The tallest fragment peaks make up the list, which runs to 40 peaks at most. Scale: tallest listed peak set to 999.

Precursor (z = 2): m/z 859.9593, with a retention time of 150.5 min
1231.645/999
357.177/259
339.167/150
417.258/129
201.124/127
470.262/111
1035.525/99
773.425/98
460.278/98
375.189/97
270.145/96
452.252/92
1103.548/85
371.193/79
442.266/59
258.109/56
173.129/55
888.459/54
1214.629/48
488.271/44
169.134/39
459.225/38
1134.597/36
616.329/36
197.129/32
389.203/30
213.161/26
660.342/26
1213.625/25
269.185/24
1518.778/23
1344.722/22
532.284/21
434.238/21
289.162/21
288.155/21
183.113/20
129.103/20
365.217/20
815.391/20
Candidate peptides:
#1 VTSSIPVFDLQDGGRK (99%)
Formula: C75H123N21O25
Error: +2.4 ppm
Backbone bonds with an ion: 11 of 15
Protein's organism: Homo sapiens
Neutral mass: 1717.904 Da
Peak assignments: 1231.65: y11 | 357.18: b4-H2O | 417.26: y4 | 201.12: b2 | 470.26: b5-H2O | 1035.53: y9 | 773.43: y7 | 460.28: a5 | 375.19: b4 | 270.15: b3-H2O | 173.13: a2 | 888.46: y8 | 1214.63: y11-NH3 | 488.27: b5 | 169.13: internal-PV-CO | 459.23: internal-PVFD | 1134.60: y10 | 616.33: y11²⁺ | 197.13: internal-PV | 389.20: internal-TSSI | 660.34: y6 | 1213.63: y11-H2O | 1518.78: y14 | 1344.72: y12 | 532.28: y5 | 288.16: b3 | 183.11: b2-H2O | 129.10: y1-H2O

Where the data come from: Sample: Homo sapiens. Peptides were generated by digestion with trypsin. Precursor fragmentation: HCD.